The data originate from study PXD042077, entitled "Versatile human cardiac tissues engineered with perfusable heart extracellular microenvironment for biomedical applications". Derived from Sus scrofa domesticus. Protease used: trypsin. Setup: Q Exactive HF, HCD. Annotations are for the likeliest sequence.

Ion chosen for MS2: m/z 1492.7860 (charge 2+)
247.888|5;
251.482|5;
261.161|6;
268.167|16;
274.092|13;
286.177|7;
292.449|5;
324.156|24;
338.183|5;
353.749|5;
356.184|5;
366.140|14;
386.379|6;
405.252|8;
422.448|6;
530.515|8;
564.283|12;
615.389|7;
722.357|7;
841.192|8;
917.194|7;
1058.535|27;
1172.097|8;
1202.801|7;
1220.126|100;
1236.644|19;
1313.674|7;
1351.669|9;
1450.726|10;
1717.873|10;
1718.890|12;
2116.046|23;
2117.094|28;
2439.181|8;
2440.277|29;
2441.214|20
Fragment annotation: 338.183: y2 | 564.283: y4 | 1236.644: y12 | 1351.669: y13 | 1450.726: y14 | 1717.873: y17 | 2116.046: y21 | 1058.535: y21++ | 1220.126: y24++ | 286.177: b3 | 268.167: b3-H2O | 261.161: LF internal | 324.156: PPE internal | 1718.890: y17 M+1
Possible identities:
1. ATLFLPPEPGPFPGIVDLFGAGGGLPEYR (confidence 90%)
Mods: none
Chemical formula: C143H210N32O38
Calculated mass: 2983.5484 Da
Error: +3.0 ppm
Backbone bonds with an ion: 9 of 28
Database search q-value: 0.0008
Order taken from the database: A1-L3, F4-L5, P6-E8, P9-F12, P13-I15, L18-L25, P26-E27, Y28-R29